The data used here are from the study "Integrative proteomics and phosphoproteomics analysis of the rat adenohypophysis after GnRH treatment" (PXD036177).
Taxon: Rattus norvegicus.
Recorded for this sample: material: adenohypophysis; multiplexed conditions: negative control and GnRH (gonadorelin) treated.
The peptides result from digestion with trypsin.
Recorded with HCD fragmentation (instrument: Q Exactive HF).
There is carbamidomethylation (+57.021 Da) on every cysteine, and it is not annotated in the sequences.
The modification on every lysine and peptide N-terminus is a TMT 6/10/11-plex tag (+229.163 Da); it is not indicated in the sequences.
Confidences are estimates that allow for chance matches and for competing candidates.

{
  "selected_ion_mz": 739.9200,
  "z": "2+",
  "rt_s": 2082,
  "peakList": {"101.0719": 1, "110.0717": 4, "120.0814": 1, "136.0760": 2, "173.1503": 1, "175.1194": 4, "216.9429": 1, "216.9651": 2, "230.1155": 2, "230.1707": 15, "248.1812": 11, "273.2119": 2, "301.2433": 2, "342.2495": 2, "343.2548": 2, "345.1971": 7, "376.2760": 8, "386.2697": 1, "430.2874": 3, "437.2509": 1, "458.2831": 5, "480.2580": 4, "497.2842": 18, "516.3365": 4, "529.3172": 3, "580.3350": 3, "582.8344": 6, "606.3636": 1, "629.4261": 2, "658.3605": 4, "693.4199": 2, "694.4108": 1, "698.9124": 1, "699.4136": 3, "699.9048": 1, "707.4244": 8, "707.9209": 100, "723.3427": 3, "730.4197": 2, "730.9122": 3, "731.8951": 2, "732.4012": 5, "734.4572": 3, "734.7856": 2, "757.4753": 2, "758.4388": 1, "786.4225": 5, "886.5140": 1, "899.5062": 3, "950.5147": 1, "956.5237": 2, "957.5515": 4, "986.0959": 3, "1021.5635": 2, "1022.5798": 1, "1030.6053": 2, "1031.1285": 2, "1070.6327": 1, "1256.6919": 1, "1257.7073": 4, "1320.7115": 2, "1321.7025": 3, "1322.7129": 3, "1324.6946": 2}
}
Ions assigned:
- prec-64^2, 707.92
- whole tag, 230.17
- y1, 376.28
- b1, 345.20
- b5, 786.42
- b2, 458.28
- b4, 658.36
- y3-64, 516.34
- b3, 529.32
- b6, 899.51
- prec-18^2, 730.91
- y3, 580.34
- a2, 430.29
- y5-64, 757.48
- y7, 1021.56
- b7, 956.52
- y4, 693.42
- imm Q, 101.07
- y6, 950.51
Rank 1: DIAEQLGM[+15.9949]K
Reliability: confident
Close rivals: none
Modified residues: oxidation on M8
Chemical formula: C58[13C]8H113N13[15N]2O20S
Calculated mass: 1477.8216 Da
Mass error: +2.6 ppm
Matched intensity: 56%
Observed mass: 1477.825 Da
Residues whose order the peaks leave open: none